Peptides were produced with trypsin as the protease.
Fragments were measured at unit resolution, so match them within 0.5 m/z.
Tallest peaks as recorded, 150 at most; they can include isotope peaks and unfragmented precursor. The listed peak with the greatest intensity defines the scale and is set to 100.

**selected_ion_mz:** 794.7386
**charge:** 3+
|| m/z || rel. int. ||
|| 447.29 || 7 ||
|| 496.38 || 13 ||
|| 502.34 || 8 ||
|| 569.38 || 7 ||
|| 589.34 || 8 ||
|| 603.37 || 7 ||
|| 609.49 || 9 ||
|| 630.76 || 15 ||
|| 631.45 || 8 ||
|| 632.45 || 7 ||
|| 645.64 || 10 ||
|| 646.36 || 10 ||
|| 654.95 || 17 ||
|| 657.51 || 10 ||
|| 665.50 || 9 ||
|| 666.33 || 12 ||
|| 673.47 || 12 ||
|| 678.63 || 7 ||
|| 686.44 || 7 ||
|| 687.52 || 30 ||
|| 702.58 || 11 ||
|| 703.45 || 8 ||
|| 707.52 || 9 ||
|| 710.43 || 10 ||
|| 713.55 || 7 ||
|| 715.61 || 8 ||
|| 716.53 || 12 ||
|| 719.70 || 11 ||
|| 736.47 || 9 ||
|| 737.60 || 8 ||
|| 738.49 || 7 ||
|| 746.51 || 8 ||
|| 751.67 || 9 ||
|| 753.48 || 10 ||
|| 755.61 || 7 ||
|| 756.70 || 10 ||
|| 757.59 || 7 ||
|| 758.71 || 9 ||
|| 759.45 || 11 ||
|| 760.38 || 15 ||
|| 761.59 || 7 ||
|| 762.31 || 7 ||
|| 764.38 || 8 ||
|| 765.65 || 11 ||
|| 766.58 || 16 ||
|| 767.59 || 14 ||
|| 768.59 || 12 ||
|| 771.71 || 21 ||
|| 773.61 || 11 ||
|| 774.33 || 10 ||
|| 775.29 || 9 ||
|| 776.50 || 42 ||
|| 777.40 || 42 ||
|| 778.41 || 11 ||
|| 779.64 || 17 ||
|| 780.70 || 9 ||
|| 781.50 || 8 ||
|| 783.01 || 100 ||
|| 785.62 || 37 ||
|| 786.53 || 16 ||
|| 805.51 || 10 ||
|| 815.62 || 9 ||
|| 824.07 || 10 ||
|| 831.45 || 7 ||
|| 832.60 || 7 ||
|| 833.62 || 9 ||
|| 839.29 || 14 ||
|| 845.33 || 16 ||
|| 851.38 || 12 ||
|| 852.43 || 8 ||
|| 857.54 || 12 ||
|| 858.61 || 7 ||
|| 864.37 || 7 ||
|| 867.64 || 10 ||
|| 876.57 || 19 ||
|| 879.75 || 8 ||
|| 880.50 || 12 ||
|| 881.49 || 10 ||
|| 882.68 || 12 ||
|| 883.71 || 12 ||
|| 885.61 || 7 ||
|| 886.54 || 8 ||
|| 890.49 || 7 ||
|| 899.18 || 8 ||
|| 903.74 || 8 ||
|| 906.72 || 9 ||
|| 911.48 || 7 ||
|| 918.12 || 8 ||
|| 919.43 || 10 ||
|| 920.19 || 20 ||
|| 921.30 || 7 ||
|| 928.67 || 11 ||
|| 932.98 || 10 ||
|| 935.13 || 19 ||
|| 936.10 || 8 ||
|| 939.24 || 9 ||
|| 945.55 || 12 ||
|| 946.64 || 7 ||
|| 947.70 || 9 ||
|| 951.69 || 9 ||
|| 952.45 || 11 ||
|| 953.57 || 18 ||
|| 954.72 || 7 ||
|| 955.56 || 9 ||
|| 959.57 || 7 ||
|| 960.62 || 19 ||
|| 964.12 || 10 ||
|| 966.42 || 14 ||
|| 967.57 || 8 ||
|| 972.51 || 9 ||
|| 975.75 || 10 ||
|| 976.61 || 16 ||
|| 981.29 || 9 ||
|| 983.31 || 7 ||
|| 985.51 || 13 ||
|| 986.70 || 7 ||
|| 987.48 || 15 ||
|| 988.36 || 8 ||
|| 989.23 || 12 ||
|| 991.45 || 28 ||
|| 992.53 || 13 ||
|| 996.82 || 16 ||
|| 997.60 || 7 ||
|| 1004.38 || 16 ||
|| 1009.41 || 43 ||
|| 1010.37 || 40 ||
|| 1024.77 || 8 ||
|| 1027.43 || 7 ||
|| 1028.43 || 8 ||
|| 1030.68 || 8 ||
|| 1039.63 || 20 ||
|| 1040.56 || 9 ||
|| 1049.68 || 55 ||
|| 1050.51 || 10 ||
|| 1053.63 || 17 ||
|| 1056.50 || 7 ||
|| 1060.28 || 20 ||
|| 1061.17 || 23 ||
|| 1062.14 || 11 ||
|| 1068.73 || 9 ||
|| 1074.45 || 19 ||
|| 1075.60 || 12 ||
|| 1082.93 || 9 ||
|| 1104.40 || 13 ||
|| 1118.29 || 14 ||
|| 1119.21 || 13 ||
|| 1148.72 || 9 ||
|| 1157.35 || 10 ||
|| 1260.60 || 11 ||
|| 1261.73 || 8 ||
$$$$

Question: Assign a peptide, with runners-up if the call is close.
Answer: ELNVLDKYVWIGTDSWGTSAK - 99%

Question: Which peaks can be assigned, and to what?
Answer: 569.38 b5 | 654.95 y12++ | 687.52 b11++ | 736.47 y7 | 766.58 b13++ | 785.62 y14++ | 824.07 b14++ | 851.38 y8 | 852.43 y8 13C | 867.64 b15++ | 952.45 y9 | 960.62 b16++ | 964.12 y17++ | 989.23 b17++ | 1009.41 y10 | 1039.63 b18++ | 1260.60 b10 | 1261.73 b10 13C

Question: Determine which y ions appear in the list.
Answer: y7, y8, y9, y10, y12, y14 and y17.

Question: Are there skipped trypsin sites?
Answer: 1 in total, after K7.

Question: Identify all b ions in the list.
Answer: b5, b10, b11, b13, b14, b15, b16, b17 and b18.